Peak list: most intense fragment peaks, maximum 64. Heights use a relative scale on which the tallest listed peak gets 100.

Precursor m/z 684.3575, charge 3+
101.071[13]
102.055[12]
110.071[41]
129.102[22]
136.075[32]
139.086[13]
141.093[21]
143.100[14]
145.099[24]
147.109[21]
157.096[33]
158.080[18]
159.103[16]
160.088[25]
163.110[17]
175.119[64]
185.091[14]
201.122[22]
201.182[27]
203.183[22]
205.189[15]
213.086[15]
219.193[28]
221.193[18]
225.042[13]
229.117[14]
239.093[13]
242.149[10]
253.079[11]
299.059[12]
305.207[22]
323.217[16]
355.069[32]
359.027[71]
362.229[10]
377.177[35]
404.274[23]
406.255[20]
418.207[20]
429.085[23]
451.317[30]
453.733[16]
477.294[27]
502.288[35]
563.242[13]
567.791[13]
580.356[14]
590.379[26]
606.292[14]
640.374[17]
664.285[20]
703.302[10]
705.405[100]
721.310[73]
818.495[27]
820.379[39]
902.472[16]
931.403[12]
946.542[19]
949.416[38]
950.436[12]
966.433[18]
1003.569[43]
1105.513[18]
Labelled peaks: 175.119 -> y1, 377.177 -> y3, 563.242 -> y5, 664.285 -> y6, 721.310 -> y7, 820.379 -> y8, 949.416 -> y9, 1105.513 -> y11, 406.255 -> b1, 477.294 -> b2, 590.379 -> b3, 705.405 -> b4, 818.495 -> b5, 946.542 -> b6, 1003.569 -> b7, 703.302 -> y7-H2O, 931.403 -> y9-H2O, 101.071 -> Q immonium, 102.055 -> E immonium
What it could be:
- [iTRAQ8plex]-TAIDIQGVEVGTADSDR (confident, 99%)
Molecular formula: C78[13C]7H143N24[15N]O33
Calculated mass: 2050.0485 Da
Share of listed intensity explained: 40%
Bonds covered: 14 of 16
From protein: Dolichyl-diphosphooligosaccharide--protein glycosyltransferase subunit 2 (C7M84_014726, A0A3R7QH39)
Specificity: one end was not made by the enzyme
Stretches of unproven order: A13-D14, S15-D16

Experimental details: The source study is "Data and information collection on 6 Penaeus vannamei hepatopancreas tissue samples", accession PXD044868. Sample source (organism): Penaeus vannamei. Conditions of this sample: material: hepatopancreas; treatment: white spot syndrome virus infection; time: 12 h post infection. Proteins were subjected to digestion with trypsin. The data come from Q Exactive HF.